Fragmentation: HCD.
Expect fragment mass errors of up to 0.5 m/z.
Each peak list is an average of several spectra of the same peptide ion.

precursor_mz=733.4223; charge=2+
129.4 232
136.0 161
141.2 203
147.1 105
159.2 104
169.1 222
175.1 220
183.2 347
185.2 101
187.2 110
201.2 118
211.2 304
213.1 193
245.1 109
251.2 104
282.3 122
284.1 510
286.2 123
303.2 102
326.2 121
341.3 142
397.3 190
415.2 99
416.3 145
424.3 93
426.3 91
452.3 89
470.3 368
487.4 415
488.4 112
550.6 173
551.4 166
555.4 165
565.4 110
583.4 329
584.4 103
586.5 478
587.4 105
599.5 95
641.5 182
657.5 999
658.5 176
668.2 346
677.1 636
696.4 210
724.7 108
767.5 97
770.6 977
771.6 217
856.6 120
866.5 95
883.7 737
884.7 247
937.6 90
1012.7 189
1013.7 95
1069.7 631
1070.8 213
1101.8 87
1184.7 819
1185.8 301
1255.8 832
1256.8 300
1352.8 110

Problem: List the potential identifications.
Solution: LPADGELLAVALQR
ID confidence: 99%

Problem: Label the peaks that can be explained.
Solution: [(175.1, "y(1)"), (303.2, "y(2)"), (416.3, "y(3)"), (487.4, "y(4)"), (586.5, "y(5)"), (657.5, "y(6)"), (770.6, "y(7)"), (883.7, "y(8)"), (1012.7, "y(9)"), (1069.7, "y(10)"), (1184.7, "y(11)"), (1255.8, "y(12)"), (1352.8, "y(13)"), (677.1, "y(13) 2+"), (211.2, "b(2)"), (282.3, "b(3)"), (397.3, "b(4)"), (583.4, "b(6)"), (696.4, "b(7)"), (286.2, "y(2)-NH3"), (565.4, "b(6)-H2O"), (183.2, "a(2)"), (426.3, "a(5)"), (555.4, "a(6)"), (724.7, "precursor-H2O 2+"), (488.4, "y(4) M+1"), (584.4, "b(6) M+1"), (587.4, "y(5) M+1"), (658.5, "y(6) M+1"), (771.6, "y(7) M+1"), (884.7, "y(8) M+1"), (1013.7, "y(9) M+1"), (1070.8, "y(10) M+1"), (1185.8, "y(11) M+1"), (1256.8, "y(12) M+1")]

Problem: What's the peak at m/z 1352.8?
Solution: The ion at m/z 1352.8 is y(13), corresponding to the last 13 residues (PADGELLAVALQR), charge 1+.

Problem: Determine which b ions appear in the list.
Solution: b2, b3, b4, b6 and b7.

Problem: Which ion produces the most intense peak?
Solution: m/z 657.5 = y(6); the last 6 residues (AVALQR), charge 1+.

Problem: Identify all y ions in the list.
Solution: y1, y2, y3, y4, y5, y6, y7, y8, y9, y10, y11, y12 and y13.